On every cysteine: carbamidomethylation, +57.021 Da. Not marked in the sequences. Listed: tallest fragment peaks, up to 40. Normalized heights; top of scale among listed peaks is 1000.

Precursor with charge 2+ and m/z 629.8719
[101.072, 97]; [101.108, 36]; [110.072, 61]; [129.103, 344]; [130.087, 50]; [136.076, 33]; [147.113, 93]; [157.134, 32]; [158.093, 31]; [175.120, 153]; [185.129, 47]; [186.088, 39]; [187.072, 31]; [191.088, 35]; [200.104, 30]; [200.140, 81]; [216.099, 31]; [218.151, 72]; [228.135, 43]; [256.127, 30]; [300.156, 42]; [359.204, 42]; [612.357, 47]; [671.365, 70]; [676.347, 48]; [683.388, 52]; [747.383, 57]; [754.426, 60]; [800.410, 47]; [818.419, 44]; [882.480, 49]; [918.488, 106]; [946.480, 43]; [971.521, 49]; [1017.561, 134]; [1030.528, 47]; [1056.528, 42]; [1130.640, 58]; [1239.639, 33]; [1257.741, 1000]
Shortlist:
* KLVSNELASVAK (prob. 0.99)
Chemical formula: C55H99N15O18 | Intensity explained: 32% | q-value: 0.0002 | Protein: DNA topoisomerase (ATP-hydrolyzing) (gyrA1, A0ABY3Z1W3) | Neutral mass: 1257.729 Da | Stretches of unproven order: S4-N5, L7-V10
Assignments: y1 at 147.11, y2 at 218.15, y7 2+ at 359.20, y9 at 918.49, y10 at 1017.56, y11 at 1130.64, b6 at 671.37, y1-H2O at 129.10, y1-NH3 at 130.09, y2-H2O at 200.14, a1 at 101.11

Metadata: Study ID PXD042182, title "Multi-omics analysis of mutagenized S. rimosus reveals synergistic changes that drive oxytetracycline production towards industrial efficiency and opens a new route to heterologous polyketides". Organism of origin: Streptomyces rimosus subsp. rimosus. Recorded for this sample: material: cells. Peptides were produced with trypsin as the protease. Mass spectrometer: Q Exactive HF. Charge deconvolution was applied to those fragments whose charge was readable.